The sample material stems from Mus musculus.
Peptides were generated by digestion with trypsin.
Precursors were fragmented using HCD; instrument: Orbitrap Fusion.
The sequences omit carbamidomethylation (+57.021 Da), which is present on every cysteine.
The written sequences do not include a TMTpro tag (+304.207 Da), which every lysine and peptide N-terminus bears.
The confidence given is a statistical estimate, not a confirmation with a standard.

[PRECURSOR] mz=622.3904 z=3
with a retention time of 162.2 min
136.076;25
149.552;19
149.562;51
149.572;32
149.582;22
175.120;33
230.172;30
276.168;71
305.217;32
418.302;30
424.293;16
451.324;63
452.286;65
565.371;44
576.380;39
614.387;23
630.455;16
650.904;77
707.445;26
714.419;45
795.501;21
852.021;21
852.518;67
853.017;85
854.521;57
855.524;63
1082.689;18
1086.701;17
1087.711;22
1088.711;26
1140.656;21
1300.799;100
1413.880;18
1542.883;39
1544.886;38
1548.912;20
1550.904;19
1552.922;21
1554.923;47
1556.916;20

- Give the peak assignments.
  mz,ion
175.120,y1 +R
276.168,y2 +T
714.419,y6
1300.799,y9 +PGK
650.904,y9++
1413.880,y10 +I
707.445,y10++
452.286,b1 +F
565.371,b2 +I
576.380,b5++ +PGK
795.501,b9++
424.293,a1
305.217,cleaved tag

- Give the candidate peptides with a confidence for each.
  FIPGKPVLETR
Assignment confidence: confident

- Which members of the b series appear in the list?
  b1, b2, b5 and b9.